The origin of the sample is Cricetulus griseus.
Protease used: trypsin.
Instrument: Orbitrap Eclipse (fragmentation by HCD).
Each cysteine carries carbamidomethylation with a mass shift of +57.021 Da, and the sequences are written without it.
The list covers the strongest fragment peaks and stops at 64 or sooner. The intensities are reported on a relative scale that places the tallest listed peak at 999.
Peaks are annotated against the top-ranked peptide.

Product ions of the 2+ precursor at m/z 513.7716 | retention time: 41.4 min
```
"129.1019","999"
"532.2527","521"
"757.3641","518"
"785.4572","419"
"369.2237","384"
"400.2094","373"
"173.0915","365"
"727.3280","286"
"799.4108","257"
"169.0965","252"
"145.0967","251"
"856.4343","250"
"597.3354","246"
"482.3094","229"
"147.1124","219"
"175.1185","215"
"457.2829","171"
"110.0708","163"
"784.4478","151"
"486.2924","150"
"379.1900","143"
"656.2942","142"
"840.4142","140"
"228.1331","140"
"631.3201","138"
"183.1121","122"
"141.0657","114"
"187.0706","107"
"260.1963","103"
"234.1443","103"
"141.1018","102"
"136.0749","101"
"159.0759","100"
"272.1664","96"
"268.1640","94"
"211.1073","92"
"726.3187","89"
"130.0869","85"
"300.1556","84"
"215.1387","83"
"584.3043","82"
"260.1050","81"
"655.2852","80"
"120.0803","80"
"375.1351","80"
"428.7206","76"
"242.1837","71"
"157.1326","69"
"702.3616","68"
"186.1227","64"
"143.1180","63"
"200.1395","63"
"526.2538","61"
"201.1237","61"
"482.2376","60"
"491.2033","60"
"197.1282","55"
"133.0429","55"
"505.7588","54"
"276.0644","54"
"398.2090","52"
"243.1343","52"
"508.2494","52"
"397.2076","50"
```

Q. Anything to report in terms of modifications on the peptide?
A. None.

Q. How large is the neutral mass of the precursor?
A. Result 1025.529 Da; calc: (m/z − 1.00728) × 2.

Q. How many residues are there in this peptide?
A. Length: 10 residues.

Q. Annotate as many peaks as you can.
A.
* 147.1124 = y1
* 532.2527 = y5
* 631.3201 = y6
* 702.3616 = y7
* 799.4108 = y8
* 400.2094 = y8++
* 228.1331 = b2
* 129.1019 = y1-H2O
* 130.0869 = y1-NH3
* 186.1227 = y2-H2O
* 211.1073 = b2-NH3
* 200.1395 = a2
* 133.0429 = imm. C(cam)

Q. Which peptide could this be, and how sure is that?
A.
1. LNPAVPCAGK - 0.99
Looks chimeric with: TAVCDIPPR [z=2] - b2 173.0915, y1 175.1185, y3 369.2237, y4 482.3094, y5 597.3354, y6 757.3641, y7 856.4343